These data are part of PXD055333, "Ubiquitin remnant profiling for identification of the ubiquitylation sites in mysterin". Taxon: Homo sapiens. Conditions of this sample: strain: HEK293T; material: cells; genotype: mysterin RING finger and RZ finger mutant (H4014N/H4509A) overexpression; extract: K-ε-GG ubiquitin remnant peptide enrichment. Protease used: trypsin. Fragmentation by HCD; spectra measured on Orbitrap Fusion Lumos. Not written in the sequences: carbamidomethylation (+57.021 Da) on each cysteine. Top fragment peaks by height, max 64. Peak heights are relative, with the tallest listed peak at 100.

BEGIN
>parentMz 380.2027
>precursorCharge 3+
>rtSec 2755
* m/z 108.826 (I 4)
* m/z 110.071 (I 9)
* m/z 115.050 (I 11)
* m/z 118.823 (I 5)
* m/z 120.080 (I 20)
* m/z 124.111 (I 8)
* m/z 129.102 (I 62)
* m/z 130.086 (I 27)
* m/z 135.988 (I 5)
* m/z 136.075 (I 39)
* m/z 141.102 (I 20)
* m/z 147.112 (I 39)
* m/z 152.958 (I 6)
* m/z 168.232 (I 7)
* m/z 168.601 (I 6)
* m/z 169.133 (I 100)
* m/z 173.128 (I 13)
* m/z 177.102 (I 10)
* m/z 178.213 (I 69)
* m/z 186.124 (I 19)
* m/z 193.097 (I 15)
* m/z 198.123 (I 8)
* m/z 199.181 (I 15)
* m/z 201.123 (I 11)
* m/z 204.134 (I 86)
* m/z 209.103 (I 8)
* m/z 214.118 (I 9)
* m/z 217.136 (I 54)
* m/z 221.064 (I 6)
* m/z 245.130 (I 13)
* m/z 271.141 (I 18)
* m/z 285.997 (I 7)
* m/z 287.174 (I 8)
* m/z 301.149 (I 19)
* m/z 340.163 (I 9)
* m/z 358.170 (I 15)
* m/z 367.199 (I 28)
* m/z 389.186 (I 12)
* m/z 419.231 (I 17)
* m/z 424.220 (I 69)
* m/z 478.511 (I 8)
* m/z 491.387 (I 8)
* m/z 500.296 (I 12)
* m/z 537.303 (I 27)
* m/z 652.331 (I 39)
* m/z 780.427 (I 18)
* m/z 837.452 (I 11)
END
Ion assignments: {"y1 +K": 147.11, "y2 +G": 204.13, "y3 +Y": 367.20, "y4 +G": 424.22, "y5 +L": 537.30, "y6 +D": 652.33, "b2 +LM": 245.13, "y1-H2O": 129.10, "y1-NH3": 130.09, "y2-H2O": 186.12, "a2": 217.14, "int K(+114.04)D": 358.17, "immonium Y": 136.08}
Best match: LMK(+114.04)DLGYGK, high
Mods: a diglycine remnant of ubiquitin on K3
Mass error: +0.9 ppm
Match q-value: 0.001
Organism: Homo sapiens
Neutral mass: 1137.586 Da
Order not shown by the fragments: L1-M2